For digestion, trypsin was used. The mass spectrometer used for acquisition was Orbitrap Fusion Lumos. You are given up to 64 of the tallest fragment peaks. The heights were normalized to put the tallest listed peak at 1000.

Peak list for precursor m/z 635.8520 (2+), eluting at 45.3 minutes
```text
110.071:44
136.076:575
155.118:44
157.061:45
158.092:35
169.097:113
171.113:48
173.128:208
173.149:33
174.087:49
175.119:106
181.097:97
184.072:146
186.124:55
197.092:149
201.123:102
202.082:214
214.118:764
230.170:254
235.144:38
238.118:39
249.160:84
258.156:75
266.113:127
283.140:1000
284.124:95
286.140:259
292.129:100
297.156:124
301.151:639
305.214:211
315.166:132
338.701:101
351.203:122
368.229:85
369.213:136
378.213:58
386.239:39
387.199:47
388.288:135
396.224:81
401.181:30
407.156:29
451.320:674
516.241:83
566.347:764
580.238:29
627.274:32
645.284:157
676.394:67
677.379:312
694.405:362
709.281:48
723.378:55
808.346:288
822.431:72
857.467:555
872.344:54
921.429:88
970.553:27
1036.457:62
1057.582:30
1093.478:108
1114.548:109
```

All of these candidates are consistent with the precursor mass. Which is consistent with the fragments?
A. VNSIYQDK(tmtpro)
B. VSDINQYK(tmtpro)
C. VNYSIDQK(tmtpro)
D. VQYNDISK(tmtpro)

Answer: A
The b and y ion matches total 8 for A, 1 for B, 4 for C and 1 for D.

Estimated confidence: 99%
Peak identities: 136.076 [imm. Y], 173.128 [internal SI-CO], 174.087 [internal NS-CO], 184.072 [internal NS-H2O], 186.124 [a(2)], 197.092 [b(2)-NH3], 201.123 [internal SI], 202.082 [internal NS], 214.118 [b(2)], 283.140 [b(3)-H2O], 284.124 [b(3)-NH3], 292.129 [internal YQ], 297.156 [internal NSI-H2O], 301.151 [b(3)], 305.214 [cleaved tag], 315.166 [internal NSI], 396.224 [b(4)-H2O], 407.156 [internal YQD], 451.320 [y(1)], 566.347 [y(2)], 676.394 [y(3)-H2O], 677.379 [y(3)-NH3], 694.405 [y(3)], 857.467 [y(4)], 970.553 [y(5)], 1057.582 [y(6)]